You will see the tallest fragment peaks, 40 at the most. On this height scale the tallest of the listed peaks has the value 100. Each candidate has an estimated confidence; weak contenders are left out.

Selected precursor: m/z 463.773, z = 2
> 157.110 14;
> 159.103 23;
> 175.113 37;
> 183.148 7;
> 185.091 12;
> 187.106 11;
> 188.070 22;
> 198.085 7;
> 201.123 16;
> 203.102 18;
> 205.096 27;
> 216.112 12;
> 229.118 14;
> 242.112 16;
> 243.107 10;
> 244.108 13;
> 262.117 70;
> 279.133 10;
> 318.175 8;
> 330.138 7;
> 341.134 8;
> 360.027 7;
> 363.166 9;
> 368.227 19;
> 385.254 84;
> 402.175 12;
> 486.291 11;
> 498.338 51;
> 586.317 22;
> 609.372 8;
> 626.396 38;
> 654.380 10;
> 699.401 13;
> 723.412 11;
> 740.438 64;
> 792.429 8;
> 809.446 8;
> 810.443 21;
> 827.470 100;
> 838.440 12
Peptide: VSNQLPLR
Match confidence: 99%
PTMs: none; Theoretical neutral mass: 925.5345 Da; Share of listed intensity explained: 49%; Bond coverage: 5 of 7; Precursor neutral mass: 925.531 Da; Specificity: one end was not made by the enzyme; Order taken from the database: P6-R8
Peak annotations: 385.254 = y(3), 498.338 = y(4), 626.396 = y(5), 740.438 = y(6), 827.470 = y(7), 187.106 = b(2), 368.227 = y(3)-NH3, 609.372 = y(5)-NH3, 723.412 = y(6)-NH3, 810.443 = y(7)-NH3, 243.107 = internal NQ, 330.138 = internal SNQ

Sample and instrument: In terms of species, the sample is from Arabidopsis thaliana. The protease here was trypsin.